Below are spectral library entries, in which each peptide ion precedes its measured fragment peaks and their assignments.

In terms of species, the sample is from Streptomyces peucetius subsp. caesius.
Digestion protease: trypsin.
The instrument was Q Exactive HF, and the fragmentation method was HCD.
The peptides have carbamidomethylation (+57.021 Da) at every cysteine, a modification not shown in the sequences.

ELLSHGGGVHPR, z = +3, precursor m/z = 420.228
<pre>
  101.072 105
  102.055 110 = a1+
  104.053 122
  110.072 1000 = H immonium
  112.087 84 = R-NH3 immonium
  129.102 220
  136.075 170
  141.068 73
  149.023 115
  158.093 72 = y1-NH3+
  173.129 369 = int(LS-CO)
  175.119 477 = y1+
  197.129 367
  201.123 114 = int(LS)
  205.119 182 = y3++
  215.139 384 = a2+
  225.099 253 = int(SH)
  225.136 137
  255.144 109 = y2-NH3+
  272.171 693 = y2+
  272.812 139
  301.502 104
  325.903 83
  339.521 71
  340.183 139 = y7++
  350.163 119
  408.713 470 = y8++
  409.223 306 = y3+
  409.615 70
  414.222 77 = prec-H2O+++
  440.262 305
  452.231 258 = y9++
  557.305 159
  573.298 74
  574.304 112
  622.341 162 = y6+
  638.301 83
  639.294 80
  679.360 618 = y7+
  733.359 100 = b8-H2O+
</pre>
Assignment confidence: very strong

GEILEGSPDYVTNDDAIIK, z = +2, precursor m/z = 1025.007
<pre>
  147.113 95 = y1+
  187.072 444 = b2+
  199.181 202 = int(IL-CO)
  213.087 115 = int(PD)
  215.139 104 = int(EI-CO)
  227.176 231 = int(IL)
  243.134 311 = int(EI)
  260.197 162 = y2+
  272.160 171 = a3+
  274.102 98 = int(EGS)
  300.156 1000 = b3+
  301.526 92
  316.115 110
  342.166 86
  369.176 93
  376.150 141 = int(PDY)
  384.177 78
  385.245 81 = a4+
  387.188 87 = int(LEGS)
  413.241 152 = b4+
  429.201 148
  442.158 106
  444.318 175 = y4+
  475.217 98 = int(PDYV)
  555.241 79
  559.346 186 = y5+
  573.250 90
  788.413 116 = y7+
  889.461 372 = y8+
  959.475 146
  988.537 205 = y9+
  1151.591 230 = y10+
  1266.600 79
  1363.676 936 = y12+
  1450.692 139 = y13+
  1489.700 82 = y14-H2O+
  1507.734 419 = y14+
  1508.711 194
  1636.801 169
  1637.768 119
</pre>
Assignment confidence: very strong